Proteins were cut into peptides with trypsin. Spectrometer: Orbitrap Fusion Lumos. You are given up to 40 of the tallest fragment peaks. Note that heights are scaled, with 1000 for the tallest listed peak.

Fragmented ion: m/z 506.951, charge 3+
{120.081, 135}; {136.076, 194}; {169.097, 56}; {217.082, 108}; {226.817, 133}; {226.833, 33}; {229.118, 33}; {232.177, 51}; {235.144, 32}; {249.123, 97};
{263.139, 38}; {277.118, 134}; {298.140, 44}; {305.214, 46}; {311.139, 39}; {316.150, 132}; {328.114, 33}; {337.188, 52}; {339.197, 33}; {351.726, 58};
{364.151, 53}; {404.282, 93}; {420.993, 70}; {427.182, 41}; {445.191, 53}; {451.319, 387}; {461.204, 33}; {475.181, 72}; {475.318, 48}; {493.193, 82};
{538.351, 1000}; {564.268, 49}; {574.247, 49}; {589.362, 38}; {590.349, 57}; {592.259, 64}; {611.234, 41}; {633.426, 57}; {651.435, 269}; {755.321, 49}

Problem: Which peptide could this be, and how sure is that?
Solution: FESEVYILSK[TMTpro], probability 99%

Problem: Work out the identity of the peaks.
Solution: Imm-F 120.081, Imm-Y 136.076, internal ES 217.082, internal EV 229.118, internal VY-CO 235.144, a2 249.123, internal VY 263.139, b2 277.118, internal SEV-H2O 298.140, tag ion 305.214, internal SEV 316.150, b3 364.151, internal ESEV 445.191, y1 451.319, b4-H2O 475.181, b4 493.193, y2 538.351, a5 564.268, b5-H2O 574.247, b5 592.259, y3-H2O 633.426, y3 651.435, b6 755.321

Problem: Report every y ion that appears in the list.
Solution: y1, y2 and y3.